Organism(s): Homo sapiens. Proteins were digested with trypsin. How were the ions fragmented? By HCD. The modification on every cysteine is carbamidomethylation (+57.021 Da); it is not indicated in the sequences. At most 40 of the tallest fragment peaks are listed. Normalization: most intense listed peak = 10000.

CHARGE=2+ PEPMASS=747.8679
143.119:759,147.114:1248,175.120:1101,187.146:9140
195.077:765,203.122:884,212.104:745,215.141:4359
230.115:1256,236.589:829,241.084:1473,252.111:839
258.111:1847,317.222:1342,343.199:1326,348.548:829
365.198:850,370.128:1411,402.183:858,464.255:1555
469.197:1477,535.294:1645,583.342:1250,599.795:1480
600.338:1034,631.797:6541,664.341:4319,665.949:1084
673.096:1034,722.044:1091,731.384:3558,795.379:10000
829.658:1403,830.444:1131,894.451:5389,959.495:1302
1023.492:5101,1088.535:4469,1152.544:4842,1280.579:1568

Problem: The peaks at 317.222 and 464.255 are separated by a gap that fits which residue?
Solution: The gap amounts to 147.033; the matching residue is methionine (M) with oxidation at residue mass 147.035.

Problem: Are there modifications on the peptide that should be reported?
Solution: Yes - oxidation on M10.

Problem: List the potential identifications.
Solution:
1. TLQEEVMEAM[Oxidation]GIK (prob. 99%)

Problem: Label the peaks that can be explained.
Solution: y7 = 795.379; a2 = 187.146; y11-H2O++ = 631.797; y8 = 894.451; y9 = 1023.492; y10 = 1152.544; y10-CH4SO = 1088.535; b2 = 215.141; y6 = 664.341; y7-CH4SO = 731.384; int QE = 258.111; y5 = 535.294; y11 = 1280.579; y4 = 464.255; y3 = 317.222; b3 = 343.199; y9-CH4SO = 959.495; int QE-CO = 230.115; y1 = 147.114; y6-CH4SO = 600.338

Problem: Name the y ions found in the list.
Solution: y1, y3, y4, y5, y6, y7, y8, y9, y10 and y11.